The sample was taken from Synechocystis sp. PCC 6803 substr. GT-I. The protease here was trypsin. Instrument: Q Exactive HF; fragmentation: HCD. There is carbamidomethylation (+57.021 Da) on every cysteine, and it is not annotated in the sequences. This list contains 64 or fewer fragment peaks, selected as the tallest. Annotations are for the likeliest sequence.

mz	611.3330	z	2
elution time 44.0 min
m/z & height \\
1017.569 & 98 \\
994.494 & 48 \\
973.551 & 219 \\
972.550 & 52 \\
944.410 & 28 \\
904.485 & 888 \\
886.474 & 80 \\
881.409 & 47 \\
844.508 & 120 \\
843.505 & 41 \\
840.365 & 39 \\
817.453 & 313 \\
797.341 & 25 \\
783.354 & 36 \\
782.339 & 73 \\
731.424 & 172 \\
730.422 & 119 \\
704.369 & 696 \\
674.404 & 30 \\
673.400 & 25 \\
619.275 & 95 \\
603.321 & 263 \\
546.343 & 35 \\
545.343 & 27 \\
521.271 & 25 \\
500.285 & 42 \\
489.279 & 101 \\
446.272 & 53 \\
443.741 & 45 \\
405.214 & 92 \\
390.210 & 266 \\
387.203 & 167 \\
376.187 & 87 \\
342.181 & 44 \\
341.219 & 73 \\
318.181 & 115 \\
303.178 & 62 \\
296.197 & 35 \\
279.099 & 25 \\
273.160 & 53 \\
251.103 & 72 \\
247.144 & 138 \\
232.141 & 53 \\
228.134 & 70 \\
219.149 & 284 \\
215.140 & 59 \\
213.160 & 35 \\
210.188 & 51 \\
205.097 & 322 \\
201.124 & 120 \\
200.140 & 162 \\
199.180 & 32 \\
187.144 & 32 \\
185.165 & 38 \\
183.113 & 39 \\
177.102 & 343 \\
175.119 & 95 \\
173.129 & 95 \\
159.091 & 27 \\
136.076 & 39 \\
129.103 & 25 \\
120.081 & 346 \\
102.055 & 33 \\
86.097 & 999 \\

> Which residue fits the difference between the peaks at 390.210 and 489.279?
Observed 99.069, residue mass 99.068, matched to valine (V).

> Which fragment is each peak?
86.097 imm. L/I
904.485 y9
704.369 y7
120.081 imm. F
177.102 a2
205.097 b2
817.453 y8
390.210 y4
603.321 y6
387.203 b4-H2O
201.124 IS internal
318.181 b3
489.279 y5
1017.569 y10
175.119 y1
173.129 IS-CO internal
405.214 b4
886.474 y9-H2O
303.178 y3
215.140 LT internal
232.141 y2
443.741 y9-H2O++
500.285 b5-H2O
183.113 IS-H2O internal
187.144 LT-CO internal

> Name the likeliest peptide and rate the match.
#1 GFISLTNVSAGR 0.99
Likely co-fragmented peptide: FVELGQVSAIR, charge 2, m/z 609.85; its peaks: b2 247.144, b3 376.187, y4 446.272, y5 545.343, y6 673.400, y7 730.422, y8 843.505, y9 972.550